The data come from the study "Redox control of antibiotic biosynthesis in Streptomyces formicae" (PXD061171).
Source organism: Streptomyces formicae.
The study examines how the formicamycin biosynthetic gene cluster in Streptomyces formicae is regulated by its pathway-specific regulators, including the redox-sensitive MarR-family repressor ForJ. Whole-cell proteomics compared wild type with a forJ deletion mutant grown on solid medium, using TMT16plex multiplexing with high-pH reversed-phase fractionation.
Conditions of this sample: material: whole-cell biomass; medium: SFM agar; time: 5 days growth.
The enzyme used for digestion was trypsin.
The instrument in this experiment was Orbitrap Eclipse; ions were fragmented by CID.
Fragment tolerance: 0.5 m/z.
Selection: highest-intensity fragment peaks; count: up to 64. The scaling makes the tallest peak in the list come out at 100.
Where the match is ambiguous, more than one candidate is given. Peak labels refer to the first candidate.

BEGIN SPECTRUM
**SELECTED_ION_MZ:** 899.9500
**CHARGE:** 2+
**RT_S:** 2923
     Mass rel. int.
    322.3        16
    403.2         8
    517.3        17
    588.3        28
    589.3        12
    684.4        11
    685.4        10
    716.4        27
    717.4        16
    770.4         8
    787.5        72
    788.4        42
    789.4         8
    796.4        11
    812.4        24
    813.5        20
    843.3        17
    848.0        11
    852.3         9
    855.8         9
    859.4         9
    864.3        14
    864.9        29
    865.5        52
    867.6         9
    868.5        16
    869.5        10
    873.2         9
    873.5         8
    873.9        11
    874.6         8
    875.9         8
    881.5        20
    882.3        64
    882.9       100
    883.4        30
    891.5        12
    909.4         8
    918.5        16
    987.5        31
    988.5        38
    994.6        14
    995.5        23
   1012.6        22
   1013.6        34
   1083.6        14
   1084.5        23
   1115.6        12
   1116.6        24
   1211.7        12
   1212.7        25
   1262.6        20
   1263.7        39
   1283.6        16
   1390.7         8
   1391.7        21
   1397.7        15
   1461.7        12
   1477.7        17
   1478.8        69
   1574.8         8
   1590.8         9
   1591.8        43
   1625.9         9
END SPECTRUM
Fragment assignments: 403.2 is y4, 517.3 is y5 +N, 588.3 is y6 +A, 716.4 is y7 +Q, 787.5 is y8 +A, 987.5 is y10 +SI, 1115.6 is y11 +Q, 1262.6 is y12 +F, 1390.7 is y13 +Q, 1477.7 is y14 +S, 1590.8 is y15 +L, 322.3 is b3 +AHL, 684.4 is b6 +SQF, 812.4 is b7 +Q, 1012.6 is b9 +SI, 1083.6 is b10 +A, 1211.7 is b11 +Q, 770.4 is y8-NH3, 881.5 is b8-H2O, 994.6 is b9-H2O, 995.5 is b9-NH3, 589.3 is y6 M+1, 717.4 is y7 M+1, 788.4 is y8 M+1
Leading candidate: AHLSQFQSIAQANGGNR (high, 99%)
Elemental formula: C75H119N27O25; Monoisotopic mass: 1797.8870 Da; Precursor error: -0.9 ppm; Bond coverage: 11 of 16; Species: Streptomyces formicae; Precursor neutral mass: 1797.885 Da; Order taken from the database: A1-H2, S8-I9, G14-R17